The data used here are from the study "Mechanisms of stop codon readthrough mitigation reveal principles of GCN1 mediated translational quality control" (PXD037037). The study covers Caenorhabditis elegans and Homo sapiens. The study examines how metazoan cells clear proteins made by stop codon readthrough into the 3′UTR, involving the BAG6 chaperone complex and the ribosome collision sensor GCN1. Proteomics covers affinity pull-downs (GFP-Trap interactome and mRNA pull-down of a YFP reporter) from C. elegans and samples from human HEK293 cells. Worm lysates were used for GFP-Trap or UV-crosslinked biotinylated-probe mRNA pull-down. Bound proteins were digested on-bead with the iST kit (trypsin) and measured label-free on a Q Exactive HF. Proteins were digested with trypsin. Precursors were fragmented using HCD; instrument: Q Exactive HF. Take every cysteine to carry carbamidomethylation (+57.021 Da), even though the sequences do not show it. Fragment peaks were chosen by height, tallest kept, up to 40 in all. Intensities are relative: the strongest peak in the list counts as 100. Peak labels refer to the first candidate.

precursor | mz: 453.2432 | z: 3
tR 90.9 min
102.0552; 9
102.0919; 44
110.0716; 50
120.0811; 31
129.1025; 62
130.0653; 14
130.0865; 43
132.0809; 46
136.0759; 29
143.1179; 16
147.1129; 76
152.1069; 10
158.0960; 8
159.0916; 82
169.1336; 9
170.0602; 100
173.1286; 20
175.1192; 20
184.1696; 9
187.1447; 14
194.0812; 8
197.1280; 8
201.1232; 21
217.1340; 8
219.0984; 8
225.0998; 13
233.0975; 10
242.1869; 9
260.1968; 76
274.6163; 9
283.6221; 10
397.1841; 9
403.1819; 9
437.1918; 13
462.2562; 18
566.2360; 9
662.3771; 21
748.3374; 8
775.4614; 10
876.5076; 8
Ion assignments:
| m/z | ion |
|---|---|
| 147.1129 | y1 |
| 260.1968 | y2 |
| 462.2562 | y4 |
| 662.3771 | y6 |
| 775.4614 | y7 |
| 876.5076 | y8 |
| 129.1025 | y1-H2O |
| 130.0865 | y1-NH3 |
| 242.1869 | y2-H2O |
| 397.1841 | int. ASHT |
| 403.1819 | int. SISD |
| 110.0716 | immonium H |
| 159.0916 | immonium W |
What it could be:
1) WASHTLSISDLK (99%)
Modified residues: none
Elemental formula: C61H96N16O19
Calculated mass: 1356.7038 Da
Mass error: +2.9 ppm
Intensity explained: 48%
Bond coverage: 6 of 11
Organism: Caenorhabditis elegans